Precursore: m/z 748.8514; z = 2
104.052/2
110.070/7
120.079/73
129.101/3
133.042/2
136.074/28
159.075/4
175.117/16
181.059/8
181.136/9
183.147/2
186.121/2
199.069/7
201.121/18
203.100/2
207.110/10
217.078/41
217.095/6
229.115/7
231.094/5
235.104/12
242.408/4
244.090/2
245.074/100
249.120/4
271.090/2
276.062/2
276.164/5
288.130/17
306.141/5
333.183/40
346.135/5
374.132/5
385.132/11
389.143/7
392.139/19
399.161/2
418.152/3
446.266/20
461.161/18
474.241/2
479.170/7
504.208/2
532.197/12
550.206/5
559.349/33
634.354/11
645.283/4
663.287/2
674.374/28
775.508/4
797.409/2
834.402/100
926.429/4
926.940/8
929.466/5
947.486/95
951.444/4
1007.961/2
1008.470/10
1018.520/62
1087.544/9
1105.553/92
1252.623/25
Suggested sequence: DEFSALC[Carbamidomethyl]DLLGTR
Posterior probability: 99%
Monoisotopic mass: 1495.6977 Da
Error: -6.3 ppm
Protein: Protein transport protein Sec31A (SEC31A, O94979)
Taxon: Homo sapiens
Precursor neutral mass: 1495.688 Da
Order not shown by the fragments: D1-E2
Marked peaks:
- 175.117: y1
- 276.164: y2
- 333.183: y3
- 446.266: y4
- 559.349: y5
- 674.374: y6
- 834.402: y7
- 947.486: y8
- 474.241: y8²⁺
- 1018.520: y9
- 1105.553: y10
- 1252.623: y11
- 245.074: b2
- 392.139: b3
- 479.170: b4
- 550.206: b5
- 663.287: b6
- 929.466: y8-H2O
- 1087.544: y10-H2O
- 374.132: b3-H2O
- 461.161: b4-H2O
- 532.197: b5-H2O
- 645.283: b6-H2O
- 217.078: a2
- 159.075: internal SA
- 201.121: internal DL-CO
- 207.110: internal FS-CO
- 217.095: internal FS-H2O
- 229.115: internal DL
- 235.104: internal FS
- 276.062: internal C[Carbamidomethyl]D
- 288.130: internal FSA-H2O
- 306.141: internal FSA
- 389.143: internal LC[Carbamidomethyl]D
- 120.079: imm. F
- 133.042: imm. C(cam)

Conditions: The sample originates from Homo sapiens. Sample conditions: strain: HCA2-hTert; material: primary fibroblasts; genotype: wild type; treatment: heavy SILAC labeling (13C6 Arg, 13C6 Lys); time: 4 days of labeling; medium: SILAC MEM with 15% dialyzed FBS; setting: confluent quiescent culture; fraction: 5. The peptide ions were fragmented by HCD.